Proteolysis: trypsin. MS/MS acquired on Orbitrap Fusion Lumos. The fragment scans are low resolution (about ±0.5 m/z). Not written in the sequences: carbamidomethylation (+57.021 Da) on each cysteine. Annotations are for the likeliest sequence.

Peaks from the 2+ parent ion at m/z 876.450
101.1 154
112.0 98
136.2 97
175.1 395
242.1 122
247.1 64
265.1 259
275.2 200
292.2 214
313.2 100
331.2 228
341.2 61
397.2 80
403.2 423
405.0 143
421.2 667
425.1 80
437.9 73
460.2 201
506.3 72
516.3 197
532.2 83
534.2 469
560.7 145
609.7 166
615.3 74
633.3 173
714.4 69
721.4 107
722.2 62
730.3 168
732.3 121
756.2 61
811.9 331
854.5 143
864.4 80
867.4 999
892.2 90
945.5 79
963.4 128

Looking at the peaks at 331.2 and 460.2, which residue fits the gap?
Difference 129.0, in line with glutamate (E) (residue mass 129.0).

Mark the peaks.
mz,ion
175.1,y1+ +R
331.2,y2+ +R
460.2,y3+ +E
609.7,y10++
730.3,y12++ +QL
811.9,y13++ +Y
421.2,b3+ +EYQ
534.2,b4+ +L
633.3,b5+ +V
732.3,b6+ +V
313.2,y2-H2O+
437.9,y7-H2O++
721.4,y12-H2O++
275.2,b2-H2O+
403.2,b3-H2O+
516.3,b4-H2O+
615.3,b5-H2O+
714.4,b6-H2O+
265.1,a2+
506.3,a4+
867.4,prec-H2O++
136.2,immonium Y

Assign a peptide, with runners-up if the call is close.
EYQLVVQTTTEERR
Probability: 99%

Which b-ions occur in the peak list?
b3, b4, b5 and b6.

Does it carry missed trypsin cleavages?
1 skipped, after R13.